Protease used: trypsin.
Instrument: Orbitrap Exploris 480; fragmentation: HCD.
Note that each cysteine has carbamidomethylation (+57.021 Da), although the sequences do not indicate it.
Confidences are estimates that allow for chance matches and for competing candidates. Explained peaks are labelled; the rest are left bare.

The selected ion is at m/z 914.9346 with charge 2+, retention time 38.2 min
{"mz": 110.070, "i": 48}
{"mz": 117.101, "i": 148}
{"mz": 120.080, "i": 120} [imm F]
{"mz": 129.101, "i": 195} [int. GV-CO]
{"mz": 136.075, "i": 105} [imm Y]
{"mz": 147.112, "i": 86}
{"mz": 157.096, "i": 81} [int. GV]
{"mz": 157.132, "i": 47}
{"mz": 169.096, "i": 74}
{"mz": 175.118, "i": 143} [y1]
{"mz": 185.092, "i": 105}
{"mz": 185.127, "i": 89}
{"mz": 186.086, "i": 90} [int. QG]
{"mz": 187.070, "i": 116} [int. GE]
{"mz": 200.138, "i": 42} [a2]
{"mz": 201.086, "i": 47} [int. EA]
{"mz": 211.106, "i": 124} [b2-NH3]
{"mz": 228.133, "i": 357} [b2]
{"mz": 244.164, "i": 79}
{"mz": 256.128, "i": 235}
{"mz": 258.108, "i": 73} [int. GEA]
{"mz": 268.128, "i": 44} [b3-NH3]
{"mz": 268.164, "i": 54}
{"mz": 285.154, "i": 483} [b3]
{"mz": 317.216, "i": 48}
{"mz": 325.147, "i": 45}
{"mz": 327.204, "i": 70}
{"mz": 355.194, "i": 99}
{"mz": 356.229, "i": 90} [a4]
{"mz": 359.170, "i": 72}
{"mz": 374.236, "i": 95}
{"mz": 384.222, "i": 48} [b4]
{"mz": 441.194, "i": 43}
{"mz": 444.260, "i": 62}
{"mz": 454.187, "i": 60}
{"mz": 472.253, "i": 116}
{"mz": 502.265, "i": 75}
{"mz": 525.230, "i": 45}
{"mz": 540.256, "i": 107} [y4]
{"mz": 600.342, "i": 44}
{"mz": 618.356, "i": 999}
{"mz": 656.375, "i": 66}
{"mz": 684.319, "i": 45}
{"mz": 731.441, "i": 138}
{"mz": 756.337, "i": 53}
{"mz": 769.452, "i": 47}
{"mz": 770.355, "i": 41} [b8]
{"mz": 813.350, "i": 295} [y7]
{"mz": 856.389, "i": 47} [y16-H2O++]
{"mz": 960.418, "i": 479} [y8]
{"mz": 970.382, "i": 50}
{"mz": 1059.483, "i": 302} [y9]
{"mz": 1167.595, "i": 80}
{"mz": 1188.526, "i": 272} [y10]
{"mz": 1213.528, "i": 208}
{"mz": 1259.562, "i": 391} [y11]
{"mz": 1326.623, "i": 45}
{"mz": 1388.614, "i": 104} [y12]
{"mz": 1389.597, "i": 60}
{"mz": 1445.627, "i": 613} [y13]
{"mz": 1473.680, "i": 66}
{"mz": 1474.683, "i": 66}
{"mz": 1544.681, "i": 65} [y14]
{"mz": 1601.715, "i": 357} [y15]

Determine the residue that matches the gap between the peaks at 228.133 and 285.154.
Observed difference: 57.021. Matching residue: glycine (G). Residue mass: 57.021.

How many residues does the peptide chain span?
It has 17 residues.

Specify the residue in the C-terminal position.
Arginine, R.

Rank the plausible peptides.
VQGVGEAEVFGSEYAMR
ID confidence: almost certain

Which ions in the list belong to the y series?
y1, y4, y7, y8, y9, y10, y11, y12, y13, y14 and y15.